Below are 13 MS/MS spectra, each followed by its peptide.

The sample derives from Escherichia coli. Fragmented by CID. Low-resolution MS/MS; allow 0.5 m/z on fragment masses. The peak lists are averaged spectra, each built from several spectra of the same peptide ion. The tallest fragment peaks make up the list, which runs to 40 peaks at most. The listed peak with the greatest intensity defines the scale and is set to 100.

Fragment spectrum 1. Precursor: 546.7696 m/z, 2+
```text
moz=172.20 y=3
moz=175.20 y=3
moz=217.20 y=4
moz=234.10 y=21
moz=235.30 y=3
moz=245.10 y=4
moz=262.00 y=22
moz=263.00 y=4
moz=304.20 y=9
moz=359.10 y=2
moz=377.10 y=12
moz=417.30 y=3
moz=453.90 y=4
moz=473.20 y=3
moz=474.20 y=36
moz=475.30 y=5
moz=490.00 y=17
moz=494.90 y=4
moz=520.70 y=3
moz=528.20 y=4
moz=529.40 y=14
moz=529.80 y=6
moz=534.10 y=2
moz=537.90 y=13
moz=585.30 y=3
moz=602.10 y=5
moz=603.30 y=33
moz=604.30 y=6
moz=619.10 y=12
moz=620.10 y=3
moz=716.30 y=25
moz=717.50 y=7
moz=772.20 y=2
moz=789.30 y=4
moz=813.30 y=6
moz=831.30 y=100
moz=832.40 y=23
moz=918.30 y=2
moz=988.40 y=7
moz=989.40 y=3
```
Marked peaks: 304.20 = y2 +ER | 417.30 = y3 +L | 474.20 = y4 +G | 603.30 = y5 +E | 716.30 = y6 +L | 831.30 = y7 +D | 262.00 = b2 +NF | 377.10 = b3 +D | 619.10 = b5 +LE | 789.30 = b7 +GL | 918.30 = b8 +E | 585.30 = y5-H2O | 813.30 = y7-H2O | 245.10 = b2-NH3 | 359.10 = b3-H2O | 473.20 = b4-NH3 | 602.10 = b5-NH3 | 772.20 = b7-NH3 | 234.10 = a2 | 490.00 = b4 or y8++ | 537.90 = prec-H2O++ | 475.30 = y4 isotope | 604.30 = y5 isotope | 620.10 = b5 isotope | 832.40 = y7 isotope
Assignment: NFDLEGLER (very strong, 99%)

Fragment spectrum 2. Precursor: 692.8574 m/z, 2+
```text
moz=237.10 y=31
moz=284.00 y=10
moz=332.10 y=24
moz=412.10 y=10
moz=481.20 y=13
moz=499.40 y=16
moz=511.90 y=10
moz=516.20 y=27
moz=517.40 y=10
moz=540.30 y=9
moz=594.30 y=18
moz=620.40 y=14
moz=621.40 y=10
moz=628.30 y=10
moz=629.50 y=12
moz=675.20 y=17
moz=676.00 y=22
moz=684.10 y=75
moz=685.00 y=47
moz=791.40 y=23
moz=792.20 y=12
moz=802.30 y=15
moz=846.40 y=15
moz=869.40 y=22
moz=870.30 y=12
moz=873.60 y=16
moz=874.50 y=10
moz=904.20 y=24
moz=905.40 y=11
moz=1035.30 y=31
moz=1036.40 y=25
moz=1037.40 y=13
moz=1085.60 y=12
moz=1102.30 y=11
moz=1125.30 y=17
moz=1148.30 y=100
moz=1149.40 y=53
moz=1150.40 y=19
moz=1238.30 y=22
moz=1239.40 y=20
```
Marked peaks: 516.20 = y6 | 791.40 = y8 +C(+57.02)D | 904.20 = y9 +L | 1035.30 = y10 +M | 1148.30 = y11 +L | 237.10 = b2 +HV | 481.20 = b4 +LM | 594.30 = b5 +L | 869.40 = b7 +C(+57.02)D | 1125.30 = b11 | 1238.30 = b12 +I | 332.10 = b3-H2O | 684.10 = prec-H2O++ | 870.30 = b7 isotope | 1149.40 = y11 isotope | 1239.40 = b12 isotope
Assignment: HVLMLC(+57.02)DAGGAIK (very strong, 99%)

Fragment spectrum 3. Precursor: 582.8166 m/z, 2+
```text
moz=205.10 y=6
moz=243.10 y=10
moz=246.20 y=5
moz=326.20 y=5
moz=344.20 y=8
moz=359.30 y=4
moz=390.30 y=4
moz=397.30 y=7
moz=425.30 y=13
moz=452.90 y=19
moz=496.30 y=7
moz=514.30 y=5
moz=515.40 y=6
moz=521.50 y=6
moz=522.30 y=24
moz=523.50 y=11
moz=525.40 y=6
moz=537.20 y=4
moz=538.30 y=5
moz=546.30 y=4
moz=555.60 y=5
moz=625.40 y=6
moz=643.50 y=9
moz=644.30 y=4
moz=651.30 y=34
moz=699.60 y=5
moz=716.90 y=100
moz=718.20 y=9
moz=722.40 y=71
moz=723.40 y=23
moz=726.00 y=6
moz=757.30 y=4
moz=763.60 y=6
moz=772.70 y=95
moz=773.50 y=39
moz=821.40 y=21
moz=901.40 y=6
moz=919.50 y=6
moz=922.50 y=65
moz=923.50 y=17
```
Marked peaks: 246.20 = y2 +AR | 359.30 = y3 +L | 522.30 = y4 +Y | 651.30 = y5 +E | 722.40 = y6 +A | 821.40 = y7 +V | 922.50 = y8 +T | 243.10 = b2 +IE | 344.20 = b3 +T | 514.30 = b5 +VA | 643.50 = b6 +E | 919.50 = b8 +YL | 452.90 = y8-H2O++ | 425.30 = b4-H2O | 496.30 = b5-H2O | 625.40 = b6-H2O | 901.40 = b8-H2O | 723.40 = y6 isotope | 923.50 = y8 isotope
Assignment: IETVAEYLAR (very strong, 99%)

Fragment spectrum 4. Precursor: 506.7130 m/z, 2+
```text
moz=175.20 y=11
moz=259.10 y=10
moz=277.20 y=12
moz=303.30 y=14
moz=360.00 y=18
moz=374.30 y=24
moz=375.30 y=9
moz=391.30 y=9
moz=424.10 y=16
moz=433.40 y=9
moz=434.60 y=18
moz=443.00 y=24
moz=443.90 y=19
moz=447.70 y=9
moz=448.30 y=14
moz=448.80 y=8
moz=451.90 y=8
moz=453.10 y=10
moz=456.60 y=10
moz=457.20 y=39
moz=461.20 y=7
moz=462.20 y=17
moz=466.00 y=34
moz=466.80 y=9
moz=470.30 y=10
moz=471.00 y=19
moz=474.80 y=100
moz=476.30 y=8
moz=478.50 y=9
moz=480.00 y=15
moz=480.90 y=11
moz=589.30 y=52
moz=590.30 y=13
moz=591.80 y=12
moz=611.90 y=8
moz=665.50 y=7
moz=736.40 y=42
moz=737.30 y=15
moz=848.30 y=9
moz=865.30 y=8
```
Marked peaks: 175.20 = y1 +R | 303.30 = y2 +Q | 374.30 = y3 +A | 589.30 = y5 +TN | 736.40 = y6 +M(+15.99) | 433.40 = y7++ +E | 277.20 = b2 +M(+15.99)E | 424.10 = b3 +M(+15.99) | 470.30 = y4-H2O | 259.10 = b2-H2O | 590.30 = y5 isotope | 737.30 = y6 isotope
Assignment: M(+15.99)EM(+15.99)TNAQR (very strong, 99%)

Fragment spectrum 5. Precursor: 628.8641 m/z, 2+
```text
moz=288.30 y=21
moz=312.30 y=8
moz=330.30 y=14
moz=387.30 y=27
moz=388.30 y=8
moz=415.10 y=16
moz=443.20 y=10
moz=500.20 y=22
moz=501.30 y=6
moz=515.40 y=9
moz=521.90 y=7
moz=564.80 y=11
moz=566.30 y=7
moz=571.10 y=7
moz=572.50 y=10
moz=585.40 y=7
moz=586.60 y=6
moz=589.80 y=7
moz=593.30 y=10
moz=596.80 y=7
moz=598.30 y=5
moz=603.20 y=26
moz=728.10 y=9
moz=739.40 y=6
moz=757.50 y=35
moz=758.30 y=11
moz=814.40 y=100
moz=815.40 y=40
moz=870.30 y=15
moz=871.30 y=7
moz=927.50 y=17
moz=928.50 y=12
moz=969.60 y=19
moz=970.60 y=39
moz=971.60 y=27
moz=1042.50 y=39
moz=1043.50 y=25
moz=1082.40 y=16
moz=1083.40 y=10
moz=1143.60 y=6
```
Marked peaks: 288.30 = y2 +IR | 387.30 = y3 +V | 757.50 = y6 +EQI | 814.40 = y7 +G | 927.50 = y8 +L | 1042.50 = y9 +D | 521.90 = y9++ | 1143.60 = y10 +T | 572.50 = y10++ | 330.30 = b3 +ITD | 443.20 = b4 +L | 870.30 = b8 | 969.60 = b9 +V | 1082.40 = b10 +I | 312.30 = b3-H2O | 415.10 = a4 | 500.20 = b5 or y4 | 388.30 = y3 isotope | 815.40 = y7 isotope | 871.30 = b8 isotope | 928.50 = y8 isotope | 1043.50 = y9 isotope | 1083.40 = b10 isotope
Assignment: ITDLGEQIVIR (very strong, 99%)

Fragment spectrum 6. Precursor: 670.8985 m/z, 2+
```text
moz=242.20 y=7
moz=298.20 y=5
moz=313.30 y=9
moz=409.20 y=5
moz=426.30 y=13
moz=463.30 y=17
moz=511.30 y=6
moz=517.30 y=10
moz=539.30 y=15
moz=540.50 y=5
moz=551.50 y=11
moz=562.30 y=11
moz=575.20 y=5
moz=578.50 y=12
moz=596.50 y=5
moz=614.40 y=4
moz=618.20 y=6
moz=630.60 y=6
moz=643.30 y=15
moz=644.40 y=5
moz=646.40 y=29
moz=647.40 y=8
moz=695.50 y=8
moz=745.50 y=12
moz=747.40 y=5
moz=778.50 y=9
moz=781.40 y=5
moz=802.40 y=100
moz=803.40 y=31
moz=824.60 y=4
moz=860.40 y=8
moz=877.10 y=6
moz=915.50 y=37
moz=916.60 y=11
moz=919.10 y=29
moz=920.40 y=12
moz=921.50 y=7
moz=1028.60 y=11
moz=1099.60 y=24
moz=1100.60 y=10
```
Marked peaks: 517.30 = y4 | 646.40 = y5 +E | 745.50 = y6 +V | 802.40 = y7 +G | 915.50 = y8 +L | 1028.60 = y9 +L | 1099.60 = y10 +A | 614.40 = y11++ +Q | 242.20 = b2 +LQ | 313.30 = b3 +A | 426.30 = b4 +L | 539.30 = b5 +L | 596.50 = b6 +G | 695.50 = b7 +V | 824.60 = b8 +E | 409.20 = b4-NH3 | 578.50 = b6-H2O | 511.30 = a5 | 647.40 = y5 isotope | 803.40 = y7 isotope | 916.60 = y8 isotope | 1100.60 = y10 isotope
Assignment: LQALLGVEQTIR (very strong, 99%)

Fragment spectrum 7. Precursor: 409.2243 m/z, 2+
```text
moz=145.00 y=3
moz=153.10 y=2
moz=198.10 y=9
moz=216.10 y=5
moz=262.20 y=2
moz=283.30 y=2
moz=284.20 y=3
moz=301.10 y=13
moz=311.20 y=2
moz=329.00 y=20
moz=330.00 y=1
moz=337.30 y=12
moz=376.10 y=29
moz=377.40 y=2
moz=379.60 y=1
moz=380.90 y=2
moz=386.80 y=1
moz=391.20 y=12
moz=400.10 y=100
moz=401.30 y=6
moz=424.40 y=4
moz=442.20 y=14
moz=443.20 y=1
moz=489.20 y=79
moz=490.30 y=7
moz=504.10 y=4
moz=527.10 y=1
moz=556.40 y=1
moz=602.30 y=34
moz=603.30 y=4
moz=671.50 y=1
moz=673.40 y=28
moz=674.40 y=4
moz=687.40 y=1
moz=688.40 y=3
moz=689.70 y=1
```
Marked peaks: 262.20 = y2 +DK | 376.10 = y3 +N | 489.20 = y4 +I | 602.30 = y5 +L | 673.40 = y6 +A | 337.30 = y6++ | 145.00 = b2 +GS | 216.10 = b3 +A | 329.00 = b4 +L | 442.20 = b5 +I | 198.10 = b3-H2O | 311.20 = b4-H2O | 301.10 = a4 | 400.10 = prec-H2O++ | 443.20 = b5 isotope | 490.30 = y4 isotope | 603.30 = y5 isotope | 674.40 = y6 isotope
Assignment: GSALINDK (very strong, 99%)

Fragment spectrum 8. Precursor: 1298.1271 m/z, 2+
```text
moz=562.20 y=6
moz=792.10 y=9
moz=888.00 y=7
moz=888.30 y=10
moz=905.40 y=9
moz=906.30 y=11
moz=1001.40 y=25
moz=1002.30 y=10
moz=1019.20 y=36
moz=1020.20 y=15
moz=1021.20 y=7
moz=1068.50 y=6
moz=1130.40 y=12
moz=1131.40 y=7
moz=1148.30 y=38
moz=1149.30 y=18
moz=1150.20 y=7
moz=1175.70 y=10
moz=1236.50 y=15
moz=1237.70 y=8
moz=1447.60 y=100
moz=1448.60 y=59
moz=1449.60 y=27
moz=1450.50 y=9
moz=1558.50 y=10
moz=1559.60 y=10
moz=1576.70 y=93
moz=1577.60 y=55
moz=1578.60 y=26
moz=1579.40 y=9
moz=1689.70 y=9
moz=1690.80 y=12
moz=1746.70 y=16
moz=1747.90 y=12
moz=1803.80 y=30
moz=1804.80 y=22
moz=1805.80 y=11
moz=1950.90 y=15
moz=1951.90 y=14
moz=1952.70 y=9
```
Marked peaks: 562.20 = y5 | 905.40 = y8 +ETL | 1068.50 = y9 +Y | 1236.50 = y11 +PA | 1447.60 = y13 +PN | 1576.70 = y14 +E | 1689.70 = y15 +I | 1746.70 = y16 +G | 1803.80 = y17 +G | 1950.90 = y18 +F | 792.10 = b7 | 906.30 = b9 +GG | 1019.20 = b10 +I | 1148.30 = b11 +E | 1690.80 = b16 | 1001.40 = b10-H2O | 1130.40 = b11-H2O | 888.30 = b9-H2O or y8-NH3 | 1002.30 = b10-H2O isotope | 1020.20 = b10 isotope | 1149.30 = b11 isotope | 1237.70 = y11 isotope | 1448.60 = y13 isotope | 1577.60 = y14 isotope | 1804.80 = y17 isotope | 1951.90 = y18 isotope
Assignment: GMDVLEFGGIEPNPAYETLMNAVK (strong, 90%)

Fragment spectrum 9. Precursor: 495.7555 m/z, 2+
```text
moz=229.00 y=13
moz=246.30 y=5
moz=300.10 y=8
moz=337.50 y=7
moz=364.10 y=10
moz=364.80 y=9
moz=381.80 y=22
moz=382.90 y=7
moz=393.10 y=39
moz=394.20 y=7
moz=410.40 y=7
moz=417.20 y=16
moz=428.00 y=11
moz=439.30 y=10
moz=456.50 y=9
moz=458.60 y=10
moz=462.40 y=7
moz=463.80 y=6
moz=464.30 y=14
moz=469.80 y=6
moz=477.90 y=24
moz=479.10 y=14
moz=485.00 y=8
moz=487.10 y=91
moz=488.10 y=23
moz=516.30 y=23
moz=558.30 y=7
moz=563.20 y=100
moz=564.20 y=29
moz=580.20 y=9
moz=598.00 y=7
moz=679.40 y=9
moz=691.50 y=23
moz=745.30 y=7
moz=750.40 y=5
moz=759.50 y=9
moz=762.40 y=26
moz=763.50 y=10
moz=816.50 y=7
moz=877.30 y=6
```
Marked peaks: 393.10 = y3 +M(+15.99)AR | 563.20 = y5 +GI | 762.40 = y7 +AQ | 381.80 = y7++ | 877.30 = y8 +D | 439.30 = y8++ | 229.00 = b2 +LD | 300.10 = b3 +A | 428.00 = b4 +Q | 816.50 = b8 | 580.20 = b6-H2O | 487.10 = prec-H2O++ | 394.20 = y3 isotope | 564.20 = y5 isotope | 763.50 = y7 isotope
Assignment: LDAQGIM(+15.99)AR (very strong, 99%)

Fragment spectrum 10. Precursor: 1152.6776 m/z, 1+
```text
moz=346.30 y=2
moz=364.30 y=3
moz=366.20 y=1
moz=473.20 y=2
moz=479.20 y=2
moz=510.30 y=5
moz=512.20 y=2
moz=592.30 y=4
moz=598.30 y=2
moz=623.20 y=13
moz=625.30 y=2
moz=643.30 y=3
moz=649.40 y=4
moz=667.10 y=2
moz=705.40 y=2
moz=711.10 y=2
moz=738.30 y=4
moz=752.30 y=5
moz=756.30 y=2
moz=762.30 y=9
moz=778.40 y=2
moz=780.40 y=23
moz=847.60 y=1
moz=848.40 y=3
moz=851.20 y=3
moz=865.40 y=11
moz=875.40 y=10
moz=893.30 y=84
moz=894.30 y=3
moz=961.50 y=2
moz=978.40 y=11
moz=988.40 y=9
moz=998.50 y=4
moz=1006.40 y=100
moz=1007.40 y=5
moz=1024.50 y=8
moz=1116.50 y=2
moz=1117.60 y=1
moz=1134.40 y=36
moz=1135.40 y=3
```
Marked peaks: 623.20 = y5 | 738.30 = y6 +D | 998.50 = y8 +FI | 780.40 = b7 | 893.30 = b8 +L | 1006.40 = b9 +L | 762.30 = b7-H2O | 875.40 = b8-H2O | 988.40 = b9-H2O | 865.40 = a8 | 978.40 = a9 | 1134.40 = prec-H2O | 894.30 = b8 isotope | 1007.40 = b9 isotope
Assignment: GPFIDLHLLK (very strong, 99%)

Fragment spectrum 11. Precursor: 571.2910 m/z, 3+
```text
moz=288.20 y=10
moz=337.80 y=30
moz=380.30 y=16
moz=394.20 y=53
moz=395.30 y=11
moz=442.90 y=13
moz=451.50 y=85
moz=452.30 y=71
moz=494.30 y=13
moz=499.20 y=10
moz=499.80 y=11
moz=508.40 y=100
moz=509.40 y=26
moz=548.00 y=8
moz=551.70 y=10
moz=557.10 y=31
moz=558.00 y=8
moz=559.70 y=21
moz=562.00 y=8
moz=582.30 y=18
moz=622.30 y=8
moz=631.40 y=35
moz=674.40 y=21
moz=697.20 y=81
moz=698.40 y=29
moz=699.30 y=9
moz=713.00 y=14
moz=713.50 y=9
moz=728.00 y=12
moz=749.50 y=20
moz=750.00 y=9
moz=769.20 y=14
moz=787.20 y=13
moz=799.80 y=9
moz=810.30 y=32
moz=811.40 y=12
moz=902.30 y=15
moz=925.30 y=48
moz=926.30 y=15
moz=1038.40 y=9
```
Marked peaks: 288.20 = y2 +LR | 582.30 = y4 +MY | 697.20 = y5 +D | 810.30 = y6 +L | 925.30 = y7 +D | 1038.40 = y8 +L | 749.50 = y12++ | 799.80 = y13++ +T | 674.40 = b6 | 337.80 = b6++ | 787.20 = b7 +L | 394.20 = b7++ | 902.30 = b8 +D | 451.50 = b8++ | 508.40 = b9++ +L | 631.40 = b11++ +DM | 713.00 = b12++ +Y | 499.20 = b9-H2O++ | 622.30 = b11-H2O++ | 769.20 = b13++ or b7-H2O | 811.40 = y6 isotope | 926.30 = y7 isotope
Assignment: ITHHNALDLDMYLR (very strong, 99%)

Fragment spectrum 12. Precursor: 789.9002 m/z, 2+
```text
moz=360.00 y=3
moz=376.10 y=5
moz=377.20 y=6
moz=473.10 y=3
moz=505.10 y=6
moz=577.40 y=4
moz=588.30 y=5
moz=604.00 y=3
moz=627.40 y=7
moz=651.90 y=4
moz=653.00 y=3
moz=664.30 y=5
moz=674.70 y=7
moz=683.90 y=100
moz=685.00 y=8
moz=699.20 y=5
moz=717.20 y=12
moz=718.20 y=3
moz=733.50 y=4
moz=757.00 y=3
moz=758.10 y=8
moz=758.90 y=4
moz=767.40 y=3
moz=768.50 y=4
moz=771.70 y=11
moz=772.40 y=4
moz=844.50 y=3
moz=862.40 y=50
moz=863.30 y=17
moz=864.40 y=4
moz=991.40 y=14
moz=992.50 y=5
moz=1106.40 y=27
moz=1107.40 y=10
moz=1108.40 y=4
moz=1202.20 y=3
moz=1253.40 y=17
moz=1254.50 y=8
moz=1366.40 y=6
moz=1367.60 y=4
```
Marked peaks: 377.20 = y3 +TEK | 577.40 = y5 +SL | 664.30 = y6 +S | 862.40 = y8 +PT | 991.40 = y9 +E | 1106.40 = y10 +D | 1253.40 = y11 +M(+15.99) | 627.40 = y11++ | 1366.40 = y12 +I | 683.90 = y12++ | 733.50 = y13++ +V | 588.30 = b5 | 717.20 = b6 +E | 360.00 = y3-NH3 | 844.50 = y8-H2O | 699.20 = b6-H2O | 718.20 = b6 isotope | 863.30 = y8 isotope | 992.50 = y9 isotope | 1107.40 = y10 isotope | 1254.50 = y11 isotope | 1367.60 = y12 isotope
Assignment: IVIM(+15.99)DEPTSSLTEK (very strong, 99%)

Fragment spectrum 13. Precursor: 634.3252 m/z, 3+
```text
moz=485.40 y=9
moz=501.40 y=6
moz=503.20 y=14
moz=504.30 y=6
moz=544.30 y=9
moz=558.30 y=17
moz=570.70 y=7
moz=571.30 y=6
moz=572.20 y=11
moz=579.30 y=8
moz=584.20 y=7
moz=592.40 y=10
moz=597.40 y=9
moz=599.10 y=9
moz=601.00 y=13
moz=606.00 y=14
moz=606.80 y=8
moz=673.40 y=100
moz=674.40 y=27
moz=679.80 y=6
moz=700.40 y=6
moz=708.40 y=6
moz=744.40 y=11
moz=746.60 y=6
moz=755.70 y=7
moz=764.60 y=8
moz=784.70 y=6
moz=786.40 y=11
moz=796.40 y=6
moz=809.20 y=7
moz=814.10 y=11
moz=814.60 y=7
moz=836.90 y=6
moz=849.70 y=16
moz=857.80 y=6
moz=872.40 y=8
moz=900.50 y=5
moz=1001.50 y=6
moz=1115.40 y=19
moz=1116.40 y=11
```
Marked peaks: 503.20 = y5 | 673.40 = y7 +GL | 786.40 = y8 +I | 900.50 = y9 +N | 579.30 = y11++ +QE | 544.30 = b6 | 744.40 = b8 +EA | 872.40 = b9 +Q | 1001.50 = b10 +E | 501.40 = b10++ | 1115.40 = b11 +N | 558.30 = b11++ | 764.60 = b15++ | 814.10 = b16++ +V | 849.70 = b17++ +A | 485.40 = y5-H2O | 606.00 = b12-H2O++ or y12-H2O++ | 504.30 = y5 isotope | 674.40 = y7 isotope | 1116.40 = b11 isotope
Assignment: IGGSTQEAQENIGLEVAGK (strong, 90%)